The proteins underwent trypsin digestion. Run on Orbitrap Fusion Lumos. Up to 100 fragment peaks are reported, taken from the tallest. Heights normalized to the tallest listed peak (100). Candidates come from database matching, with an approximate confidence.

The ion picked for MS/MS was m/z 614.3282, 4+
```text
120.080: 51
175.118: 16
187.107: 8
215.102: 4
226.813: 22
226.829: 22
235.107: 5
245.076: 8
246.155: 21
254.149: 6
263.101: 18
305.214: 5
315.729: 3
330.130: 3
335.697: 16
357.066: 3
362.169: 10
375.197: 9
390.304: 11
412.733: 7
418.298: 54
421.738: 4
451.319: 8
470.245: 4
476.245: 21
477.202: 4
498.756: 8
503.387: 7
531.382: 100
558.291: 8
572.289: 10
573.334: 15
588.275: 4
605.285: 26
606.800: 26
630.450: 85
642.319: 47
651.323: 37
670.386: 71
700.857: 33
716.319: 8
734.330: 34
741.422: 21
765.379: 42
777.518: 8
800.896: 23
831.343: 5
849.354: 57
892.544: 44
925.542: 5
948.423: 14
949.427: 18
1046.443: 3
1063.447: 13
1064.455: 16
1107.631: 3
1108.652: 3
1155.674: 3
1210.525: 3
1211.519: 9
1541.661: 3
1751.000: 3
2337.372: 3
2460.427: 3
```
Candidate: [+304.2071]-GPVEHDGFSAVEAIAPGVIER
Confidence: highly likely, 85%
Alternative assignments: anything else [less likely, 15%]
Mods: a TMTpro tag on the N-terminus
Molecular formula: C103[13C]7H173N27[15N]2O34
Precursor mass error: -1.6 ppm
Explained intensity: 38%
Backbone bonds with an ion: 12 of 20
Residues whose order the peaks leave open: G1-H5, S9-A10, G17-E20
Annotation: 175.118 [y1] | 573.334 [y5] | 670.386 [y6] | 335.697 [y6^2+] | 741.422 [y7] | 925.542 [y9] | 412.733 [b5^2+] | 470.245 [b6^2+] | 498.756 [b7^2+] | 572.289 [b8^2+] | 651.323 [b10^2+] | 700.857 [b11^2+] | 765.379 [b12^2+] | 800.896 [b13^2+] | 606.800 [b9-H2O^2+] | 642.319 [b10-H2O^2+] | 254.149 [internal PGV] | 120.080 [immonium F] | 305.214 [intact tag]